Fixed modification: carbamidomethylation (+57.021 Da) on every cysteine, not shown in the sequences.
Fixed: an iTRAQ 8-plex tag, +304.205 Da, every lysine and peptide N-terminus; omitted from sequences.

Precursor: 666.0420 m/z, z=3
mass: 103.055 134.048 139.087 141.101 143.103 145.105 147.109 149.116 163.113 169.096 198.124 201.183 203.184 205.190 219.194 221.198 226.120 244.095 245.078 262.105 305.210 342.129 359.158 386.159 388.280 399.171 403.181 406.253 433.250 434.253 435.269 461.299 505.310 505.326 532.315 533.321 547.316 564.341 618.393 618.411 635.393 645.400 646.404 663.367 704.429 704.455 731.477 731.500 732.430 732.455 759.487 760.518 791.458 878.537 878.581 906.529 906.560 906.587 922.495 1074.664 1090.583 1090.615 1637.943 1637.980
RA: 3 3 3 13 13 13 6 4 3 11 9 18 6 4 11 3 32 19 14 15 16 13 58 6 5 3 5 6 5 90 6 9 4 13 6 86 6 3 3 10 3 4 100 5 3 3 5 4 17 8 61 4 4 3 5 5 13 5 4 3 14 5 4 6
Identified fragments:
  262.105 y(2)
  359.158 y(3)
  791.458 y(4)
  922.495 y(5)
  1090.583 y(7)
  434.253 b(1)
  533.321 b(2)
  646.404 b(3)
  759.487 b(4)
  906.560 b(5)
  1074.664 b(7)
  1637.980 b(9)
  244.095 y(2)-H2O
  245.078 y(2)-NH3
  342.129 y(3)-NH3
  406.253 a(1)
  505.326 a(2)
  618.411 a(3)
  731.500 a(4)
  141.101 int. PA-CO
  169.096 int. PA
  198.124 int. PQ-CO
  226.120 int. PQ
  305.210 whole tag
Best match: EVLLFPAMKPQD
Posterior probability: 0.99
Modifications: only the fixed ones; Elemental formula: C78[13C]14H150N20[15N]2O24S; Calculated mass: 1995.1324 Da; Bond coverage: 9 of 11; Observed mass: 1995.104 Da

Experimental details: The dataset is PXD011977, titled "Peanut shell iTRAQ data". Sample organism: Arachis hypogaea. Experimental condition: run type: fraction series; material: shell; extract: high-pH reversed-phase peptide fraction; itraq channels: mixed treatment conditions. Protease for the digest: trypsin. Source instrument: TripleTOF 5600.